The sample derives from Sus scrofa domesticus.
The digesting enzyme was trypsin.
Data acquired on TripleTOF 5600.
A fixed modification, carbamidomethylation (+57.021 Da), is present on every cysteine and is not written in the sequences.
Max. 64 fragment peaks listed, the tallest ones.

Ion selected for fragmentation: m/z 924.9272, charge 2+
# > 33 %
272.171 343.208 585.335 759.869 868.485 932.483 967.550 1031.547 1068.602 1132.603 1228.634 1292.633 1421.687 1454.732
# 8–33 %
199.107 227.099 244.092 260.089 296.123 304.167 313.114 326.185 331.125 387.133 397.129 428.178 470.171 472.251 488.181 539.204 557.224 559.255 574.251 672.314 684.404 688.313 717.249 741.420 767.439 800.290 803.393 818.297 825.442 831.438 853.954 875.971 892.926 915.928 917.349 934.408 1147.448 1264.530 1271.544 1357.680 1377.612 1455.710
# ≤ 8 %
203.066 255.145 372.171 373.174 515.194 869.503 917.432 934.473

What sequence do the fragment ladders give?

The precursor, m/z 924.9272 with charge state 2+, has neutral mass 1847.840 Da.

y series, reading in from the C-terminus, initial value water plus a proton (19.018):
y2 272.171: +253.153 = possibly P + R (order not shown)
y3 343.208: +71.037 = A
y4 472.251: +129.043 = E
y5 585.335: +113.084 = L/I
y6 684.404: +99.069 = V
y7 831.438: +147.034 = M(+15.99)
y8 932.483: +101.045 = T
y9 1031.547: +99.064 = V
y10 1132.603: +101.056 = T
y11 1292.633: +160.030 = C(+57.02)
y12 1421.687: +129.054 = E
The whole peptide (MH+) lies 427.16 above the last y ion, matching an unresolved gap

Beginning at a proton (1.007), read the b ions from the N-terminus:
b 244.092: +243.085 = possibly D + Q, or E + N, or G + W (order not shown)
b 331.125: +87.033 = S
b 428.178: +97.053 = P
b 557.224: +129.046 = E
b 717.249: +160.025 = C(+57.02)
b 818.297: +101.048 = T
b 1264.530: +446.233 = an unresolved gap
b 1377.612: +113.082 = L/I

Sequence with mass gaps: [gap 243.085]SPECTVTM(+15.99)VLEA[gap 253.153]. L stands for leucine or isoleucine, which have the same mass.

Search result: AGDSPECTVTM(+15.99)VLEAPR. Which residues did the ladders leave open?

AGD accounts for the 243.085 gap (calc. 243.086).
PR accounts for the 253.153 gap (calc. 253.154).
Its calculated mass is 1847.839 Da, and the precursor gives 1847.840.

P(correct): 0.99
Labelled peaks: 932.483 [y8]; 868.485 [y8-CH4SO]; 343.208 [y3]; 759.869 [y13++]; 1292.633 [y11]; 1068.602 [y10-CH4SO]; 1132.603 [y10]; 1228.634 [y11-CH4SO]; 967.550 [y9-CH4SO]; 1031.547 [y9]; 1454.732 [y13-CH4SO]; 585.335 [y5]; 272.171 [y2]; 1421.687 [y12]; 1357.680 [y12-CH4SO]; 331.125 [b4]; 472.251 [y4]; 831.438 [y7]; 387.133 [int PEC]; 684.404 [y6]; 767.439 [y7-CH4SO]; 244.092 [b3]; 717.249 [b7]; 803.393 [y14++]; 892.926 [p-CH4SO++]; 557.224 [b6]; 1147.448 [b11-H2O]; 488.181 [int PECT]; 818.297 [b8]; 915.928 [p-H2O++]; 1264.530 [b12]; 1377.612 [b13]; 260.089 [int GDS]; 800.290 [b8-H2O]; 428.178 [b5]; 326.185 [y3-NH3]; 313.114 [b4-H2O]; 539.204 [b6-H2O]; 203.066 [int DS]; 255.145 [y2-NH3]